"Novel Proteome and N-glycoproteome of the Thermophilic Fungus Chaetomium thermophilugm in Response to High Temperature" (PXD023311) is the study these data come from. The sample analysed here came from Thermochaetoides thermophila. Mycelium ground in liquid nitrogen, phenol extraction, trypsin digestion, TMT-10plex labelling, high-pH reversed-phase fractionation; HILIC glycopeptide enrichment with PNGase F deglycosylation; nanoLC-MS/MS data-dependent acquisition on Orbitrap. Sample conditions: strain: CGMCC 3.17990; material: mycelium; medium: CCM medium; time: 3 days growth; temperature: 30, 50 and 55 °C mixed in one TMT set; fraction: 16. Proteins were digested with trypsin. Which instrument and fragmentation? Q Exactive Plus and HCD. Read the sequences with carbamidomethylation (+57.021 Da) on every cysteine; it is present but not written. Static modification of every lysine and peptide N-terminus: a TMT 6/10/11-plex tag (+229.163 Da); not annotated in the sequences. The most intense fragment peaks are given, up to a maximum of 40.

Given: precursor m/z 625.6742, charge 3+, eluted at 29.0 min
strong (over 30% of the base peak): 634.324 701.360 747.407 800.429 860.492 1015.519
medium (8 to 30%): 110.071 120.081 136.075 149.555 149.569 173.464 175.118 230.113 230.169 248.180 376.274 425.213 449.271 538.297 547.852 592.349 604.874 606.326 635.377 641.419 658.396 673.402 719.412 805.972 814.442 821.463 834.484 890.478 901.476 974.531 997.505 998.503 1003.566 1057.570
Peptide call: TSSEIINTVYIYSR
Est. probability: 0.99
Elemental formula: C81[13C]4H136N19[15N]O27
Monoisotopic mass: 1873.9988 Da
Precursor mass error: +1.0 ppm
Matched intensity: 62%
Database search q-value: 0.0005
Protein's organism: Chaetomium thermophilum
Fragment ions: 175.118 -> y1 | 425.213 -> y3 | 538.297 -> y4 | 701.360 -> y5 | 800.429 -> y6 | 901.476 -> y7 | 1015.519 -> y8 | 634.324 -> b4 | 747.407 -> b5 | 860.492 -> b6 | 974.531 -> b7 | 997.505 -> y8-18 | 1057.570 -> b8-18 | 606.326 -> a4 | 719.412 -> a5 | 136.075 -> Y immonium | 230.169 -> whole tag